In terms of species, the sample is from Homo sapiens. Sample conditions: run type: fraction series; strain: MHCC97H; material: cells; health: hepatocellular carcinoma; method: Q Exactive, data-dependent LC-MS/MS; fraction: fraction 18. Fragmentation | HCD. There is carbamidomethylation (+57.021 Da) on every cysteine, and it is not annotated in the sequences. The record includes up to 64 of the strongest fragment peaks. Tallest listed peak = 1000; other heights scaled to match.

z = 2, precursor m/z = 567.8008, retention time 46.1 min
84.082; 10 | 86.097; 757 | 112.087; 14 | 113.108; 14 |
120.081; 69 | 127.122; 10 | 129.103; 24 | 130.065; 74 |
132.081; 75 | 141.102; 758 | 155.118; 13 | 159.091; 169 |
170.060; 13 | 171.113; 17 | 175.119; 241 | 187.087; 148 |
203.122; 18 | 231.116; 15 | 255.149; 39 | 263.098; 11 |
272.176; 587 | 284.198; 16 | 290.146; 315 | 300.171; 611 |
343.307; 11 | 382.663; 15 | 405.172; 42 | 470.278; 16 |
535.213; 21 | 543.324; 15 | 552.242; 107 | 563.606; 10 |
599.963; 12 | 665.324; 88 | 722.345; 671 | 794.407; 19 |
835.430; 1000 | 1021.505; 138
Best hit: IWLGLFDDR - 99%
Modifications: none
Formula: C54H79N13O14
Explained intensity: 79%
Protein: Arf-GAP domain and FG repeat-containing protein 1 (AGFG1, P52594)
Protein positions: 92-100
Taxon: Homo sapiens
Fragment assignments:
86.097 → immonium L/I
112.087 → immonium R-NH3
120.081 → immonium F
159.091 → immonium W
171.113 → int. LG
175.119 → y1
272.176 → a2
284.198 → int. LGL
290.146 → y2
300.171 → b2
405.172 → y3
470.278 → b4
535.213 → y4-NH3
552.242 → y4
665.324 → y5
722.345 → y6
835.430 → y7
1021.505 → y8